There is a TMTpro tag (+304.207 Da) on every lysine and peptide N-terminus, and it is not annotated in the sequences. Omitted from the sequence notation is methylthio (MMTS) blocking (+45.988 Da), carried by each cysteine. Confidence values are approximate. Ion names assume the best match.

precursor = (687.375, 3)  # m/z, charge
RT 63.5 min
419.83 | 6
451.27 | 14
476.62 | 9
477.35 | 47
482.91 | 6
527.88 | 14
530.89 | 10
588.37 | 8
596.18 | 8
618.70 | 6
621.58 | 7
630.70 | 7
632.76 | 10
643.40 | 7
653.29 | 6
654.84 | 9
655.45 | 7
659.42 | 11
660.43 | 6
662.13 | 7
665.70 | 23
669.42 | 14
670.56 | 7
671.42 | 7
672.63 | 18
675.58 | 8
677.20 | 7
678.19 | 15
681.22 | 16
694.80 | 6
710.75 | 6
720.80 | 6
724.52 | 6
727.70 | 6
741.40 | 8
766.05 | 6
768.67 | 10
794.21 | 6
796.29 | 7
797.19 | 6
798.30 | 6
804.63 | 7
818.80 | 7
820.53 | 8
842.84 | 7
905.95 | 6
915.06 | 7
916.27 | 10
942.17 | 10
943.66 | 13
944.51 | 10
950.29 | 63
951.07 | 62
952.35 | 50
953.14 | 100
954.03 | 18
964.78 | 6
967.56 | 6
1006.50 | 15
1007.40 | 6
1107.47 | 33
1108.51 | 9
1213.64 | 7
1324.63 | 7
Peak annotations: 419.83 b2++ | 477.35 b3++ | 527.88 b4++ | 596.18 y6 | 632.76 b6++ | 768.67 b9++ | 796.29 y8 | 820.53 b2-H2O | 915.06 b12++ | 943.66 b13++ | 1006.50 y10 | 1007.40 y10 isotope | 1107.47 y11 | 1108.51 y11 isotope
Likeliest peptide: TKDTPLSLACSGGR 0.99
Mods: only the fixed ones | Monoisotopic mass: 2059.1051 Da | Matched intensity: 22% | Residues whose order the peaks leave open: T1-K2, P5-L6, S7-L8, C10-G12

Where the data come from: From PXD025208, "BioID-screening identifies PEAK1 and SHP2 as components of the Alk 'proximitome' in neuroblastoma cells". The sample comes from Homo sapiens. Recorded for this sample: strain: neuroblastoma cell line expressing inducible ALK-BirA*; material: cells; extract: streptavidin pull-down of biotinylated proteins. Digestion enzyme: trypsin. Instrument used: Orbitrap Fusion Lumos. Fragmentation used: CID. MS2 resolution: low (0.5 m/z tolerance).